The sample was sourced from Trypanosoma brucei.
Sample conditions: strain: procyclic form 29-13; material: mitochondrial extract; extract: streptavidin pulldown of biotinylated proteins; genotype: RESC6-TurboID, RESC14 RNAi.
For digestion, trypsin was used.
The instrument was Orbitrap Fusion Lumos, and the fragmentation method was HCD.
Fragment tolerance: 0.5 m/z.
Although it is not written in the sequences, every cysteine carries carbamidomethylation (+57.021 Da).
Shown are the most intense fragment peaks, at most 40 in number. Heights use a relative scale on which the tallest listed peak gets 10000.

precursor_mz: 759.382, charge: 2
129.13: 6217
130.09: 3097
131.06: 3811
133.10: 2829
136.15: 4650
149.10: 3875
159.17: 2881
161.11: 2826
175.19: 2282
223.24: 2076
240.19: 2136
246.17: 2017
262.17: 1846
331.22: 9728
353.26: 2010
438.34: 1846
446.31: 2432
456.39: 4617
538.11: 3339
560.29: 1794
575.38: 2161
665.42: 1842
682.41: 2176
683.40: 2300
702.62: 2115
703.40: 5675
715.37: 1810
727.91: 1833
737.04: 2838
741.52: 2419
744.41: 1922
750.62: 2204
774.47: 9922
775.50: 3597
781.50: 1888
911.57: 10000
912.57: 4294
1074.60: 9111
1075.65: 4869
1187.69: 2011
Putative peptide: LGCIYHAQELASR
Chance of being right: 99%
Molecular formula: C65H104N20O20S
Calculated monoisotopic mass: 1516.7456 Da
Share of listed intensity explained: 61%
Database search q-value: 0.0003
Organism: Trypanosoma brucei
Order not fixed by the main ion series: L1-C3, L10-A11
Fragment assignments: Y immonium = 136.15 | y1 = 175.19 | y2 = 262.17 | b3 = 331.22 | y4 = 446.31 | y8²⁺ = 456.39 | y9²⁺ = 538.11 | y5 = 575.38 | y11-H2O²⁺ = 665.42 | y6 = 703.40 | b6 = 744.41 | p-H2O²⁺ = 750.62 | y7 = 774.47 | y7 iso1 = 775.50 | y8 = 911.57 | y8 iso1 = 912.57 | y9 = 1074.60 | y9 iso1 = 1075.65 | y10 = 1187.69